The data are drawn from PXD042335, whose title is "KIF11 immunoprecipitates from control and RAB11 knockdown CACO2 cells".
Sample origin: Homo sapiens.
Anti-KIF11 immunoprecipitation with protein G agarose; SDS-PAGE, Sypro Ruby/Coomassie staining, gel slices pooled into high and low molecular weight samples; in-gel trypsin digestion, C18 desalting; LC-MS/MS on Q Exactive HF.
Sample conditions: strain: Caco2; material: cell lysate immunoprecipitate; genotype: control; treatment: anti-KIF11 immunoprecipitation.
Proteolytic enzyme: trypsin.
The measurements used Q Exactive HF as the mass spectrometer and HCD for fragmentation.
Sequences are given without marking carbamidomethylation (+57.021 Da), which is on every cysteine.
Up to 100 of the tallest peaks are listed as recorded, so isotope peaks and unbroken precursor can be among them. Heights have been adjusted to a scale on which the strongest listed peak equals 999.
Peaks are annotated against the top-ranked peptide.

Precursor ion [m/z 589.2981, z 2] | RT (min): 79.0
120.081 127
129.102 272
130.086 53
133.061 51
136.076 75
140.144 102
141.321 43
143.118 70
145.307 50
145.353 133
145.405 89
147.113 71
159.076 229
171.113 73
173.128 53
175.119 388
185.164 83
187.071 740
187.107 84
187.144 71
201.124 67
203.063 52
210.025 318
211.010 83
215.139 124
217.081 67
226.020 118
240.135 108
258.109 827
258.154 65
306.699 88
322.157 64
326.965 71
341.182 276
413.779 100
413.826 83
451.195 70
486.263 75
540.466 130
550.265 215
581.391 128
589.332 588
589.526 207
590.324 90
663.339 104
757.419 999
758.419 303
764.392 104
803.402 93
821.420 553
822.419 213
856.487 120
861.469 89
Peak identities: 175.12 y1; 322.16 y2; 451.20 y3; 550.27 y4; 663.34 y5; 764.39 y6; 821.42 y7; 187.07 b2; 258.11 b3; 258.15 y2-CH4SO; 486.26 y4-CH4SO; 757.42 y7-CH4SO; 803.40 y7-H2O; 856.49 y8-CH4SO; 159.08 a2; 143.12 internal AV-CO; 171.11 internal AV; 187.14 internal TL-CO; 215.14 internal TL; 758.42 y7-CH4SO 13C; 822.42 y7 13C
Candidate: DAAVGTLVEM[Oxidation]R
Certainty: 99%
Formula: C48H84N14O18S
Theoretical neutral mass: 1176.5809 Da
Share of listed intensity explained: 58%
Bonds covered: 9 of 10
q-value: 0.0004
Protein's organism: Homo sapiens
Residues whose order the peaks leave open: D1-A2